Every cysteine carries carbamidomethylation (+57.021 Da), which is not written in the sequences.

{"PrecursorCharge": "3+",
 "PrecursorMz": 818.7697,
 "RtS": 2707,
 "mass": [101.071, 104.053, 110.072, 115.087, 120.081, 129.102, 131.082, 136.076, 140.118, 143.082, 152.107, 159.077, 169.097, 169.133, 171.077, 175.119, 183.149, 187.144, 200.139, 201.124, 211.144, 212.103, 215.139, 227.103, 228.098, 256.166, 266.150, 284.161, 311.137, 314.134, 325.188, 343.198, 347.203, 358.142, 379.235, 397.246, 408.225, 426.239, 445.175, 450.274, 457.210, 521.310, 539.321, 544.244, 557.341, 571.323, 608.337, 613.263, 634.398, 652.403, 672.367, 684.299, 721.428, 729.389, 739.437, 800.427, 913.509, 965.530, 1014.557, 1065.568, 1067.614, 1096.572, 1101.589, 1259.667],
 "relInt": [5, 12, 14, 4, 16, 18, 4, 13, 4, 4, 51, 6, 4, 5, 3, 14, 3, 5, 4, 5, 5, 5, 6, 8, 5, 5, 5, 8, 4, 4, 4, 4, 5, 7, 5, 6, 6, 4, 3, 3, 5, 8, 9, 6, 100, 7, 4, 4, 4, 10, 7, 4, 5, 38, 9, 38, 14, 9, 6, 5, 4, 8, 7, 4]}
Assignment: AALSK(+68.03)LSPEMVSASTLAGDPITAR (confidence 0.99)
Chemical formula: C106H180N28O36S
Error: +1.5 ppm
Matched intensity: 69%
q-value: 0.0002
From protein: Phosphoglucomutase (pgm, P36938)
Organism: Escherichia coli
Measured neutral mass: 2453.287 Da
Interpreted peaks: immonium M at 104.053, a2 at 115.087, internal-SA-CO at 131.082, b2 at 143.082, internal-SA at 159.077, y1 at 175.119, internal-PI-CO at 183.149, internal-TL-CO at 187.144, internal-LS at 201.124, internal-PI at 211.144, internal-TL at 215.139, internal-PE at 227.103, b3 at 256.166, internal-SK(+68.03)-H2O at 266.150, internal-SK(+68.03) at 284.161, internal-SPE at 314.134, b4-H2O at 325.188, b4 at 343.198, y3 at 347.203, internal-PEM at 358.142, internal-LSK(+68.03)-H2O at 379.235, internal-LSK(+68.03) at 397.246, internal-SPEM at 445.175, internal-PEMV at 457.210, b5-H2O at 521.310, b5 at 539.321, internal-PEMVS at 544.244, y5 at 557.341, b6-H2O at 634.398, b6 at 652.403, y6 at 672.367, b7-H2O at 721.428, y7 at 729.389, b7 at 739.437, y8 at 800.427, y9 at 913.509, b9 at 965.530, y10 at 1014.557, b10 at 1096.572, y11 at 1101.589, y13 at 1259.667

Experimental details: The biological material was derived from Escherichia coli. The study asks whether lysine crotonylation occurs in Escherichia coli and how the crotonyltransferase YjgM affects polymyxin resistance through crotonylation of PmrA. Crotonylated peptides were enriched from whole-cell protein digests and analysed by LC-MS/MS. Only one wild-type run is deposited here. Experimental condition: material: whole-cell protein; genotype: wild type; extract: crotonyl-lysine peptide enrichment. Peptides were generated by digestion with trypsin. MS instrument: Q Exactive | fragmentation: HCD.